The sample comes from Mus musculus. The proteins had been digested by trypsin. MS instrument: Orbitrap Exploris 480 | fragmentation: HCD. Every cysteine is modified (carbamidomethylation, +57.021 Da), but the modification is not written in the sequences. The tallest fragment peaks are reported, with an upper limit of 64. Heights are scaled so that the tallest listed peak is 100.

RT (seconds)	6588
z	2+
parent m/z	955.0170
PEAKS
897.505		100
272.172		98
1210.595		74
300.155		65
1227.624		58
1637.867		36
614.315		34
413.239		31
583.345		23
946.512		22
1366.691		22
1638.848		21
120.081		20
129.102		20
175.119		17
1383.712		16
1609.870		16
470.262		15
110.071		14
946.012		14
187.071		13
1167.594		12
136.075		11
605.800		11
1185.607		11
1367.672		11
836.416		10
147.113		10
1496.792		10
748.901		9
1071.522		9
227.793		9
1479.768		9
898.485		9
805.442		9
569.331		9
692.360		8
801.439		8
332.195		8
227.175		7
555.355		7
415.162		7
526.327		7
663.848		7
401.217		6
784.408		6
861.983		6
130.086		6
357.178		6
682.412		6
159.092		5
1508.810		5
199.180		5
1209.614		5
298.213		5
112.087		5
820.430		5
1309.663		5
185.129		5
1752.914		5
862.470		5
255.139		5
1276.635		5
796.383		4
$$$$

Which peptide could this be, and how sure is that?
DALLLGVPAGSNPFREPR
Estimated confidence: firm
Other possibilities: nothing close

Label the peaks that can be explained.
y1 at 175.119, y2 at 272.172, y3 at 401.217, y6 at 801.439, y11 at 1227.624, y11++ at 614.315, y12++ at 663.848, y13 at 1383.712, y13++ at 692.360, y14 at 1496.792, y14++ at 748.901, y15 at 1609.870, y15++ at 805.442, y16++ at 861.983, y17++ at 897.505, b2 at 187.071, b3 at 300.155, b4 at 413.239, b5 at 526.327, b6 at 583.345, b7 at 682.412, b15 at 1508.810, b16 at 1637.867, y6-NH3 at 784.408, y11-H2O at 1209.614, y11-NH3 at 1210.595, y11-NH3++ at 605.800, y12-NH3 at 1309.663, y13-NH3 at 1366.691, y14-NH3 at 1479.768, precursor-H2O++ at 946.012, precursor-NH3++ at 946.512, int(AL) at 185.129, int(LL-CO) at 199.180, int(LL) at 227.175, int(ALL) at 298.213, imm. R-NH3 at 112.087, imm. F at 120.081